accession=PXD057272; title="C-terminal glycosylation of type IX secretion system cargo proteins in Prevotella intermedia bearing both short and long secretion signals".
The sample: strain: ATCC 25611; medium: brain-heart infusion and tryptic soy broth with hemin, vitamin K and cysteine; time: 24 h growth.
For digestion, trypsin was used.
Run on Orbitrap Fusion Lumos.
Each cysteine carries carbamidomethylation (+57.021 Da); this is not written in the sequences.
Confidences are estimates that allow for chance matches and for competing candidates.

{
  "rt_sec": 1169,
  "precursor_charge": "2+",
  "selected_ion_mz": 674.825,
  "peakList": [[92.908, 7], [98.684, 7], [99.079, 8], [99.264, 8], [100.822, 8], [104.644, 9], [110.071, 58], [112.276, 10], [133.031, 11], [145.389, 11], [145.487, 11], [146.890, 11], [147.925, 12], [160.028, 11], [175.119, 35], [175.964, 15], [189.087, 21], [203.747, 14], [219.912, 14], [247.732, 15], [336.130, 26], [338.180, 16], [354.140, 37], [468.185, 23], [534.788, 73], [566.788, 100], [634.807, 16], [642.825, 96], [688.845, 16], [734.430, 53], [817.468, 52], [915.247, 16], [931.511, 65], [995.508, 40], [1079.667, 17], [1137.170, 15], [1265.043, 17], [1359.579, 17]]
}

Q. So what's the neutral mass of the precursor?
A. Result 1347.635 Da; calc: (m/z − 1.00728) × 2.

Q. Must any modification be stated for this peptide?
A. Yes: oxidation on M5.

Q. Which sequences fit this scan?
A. SEHNM(ox)GNFIKR, probability 0.99

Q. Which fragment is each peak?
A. imm. H 110.071, y1 175.119, a2 189.087, b3-H2O 336.130, b3 354.140, b4 468.185, y9-CH4SO 2+ 534.788, y9 2+ 566.788, parent-CH4SO 2+ 642.825, y6 734.430, y7-CH4SO 817.468, y8-CH4SO 931.511, y8 995.508

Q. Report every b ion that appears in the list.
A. b3 and b4.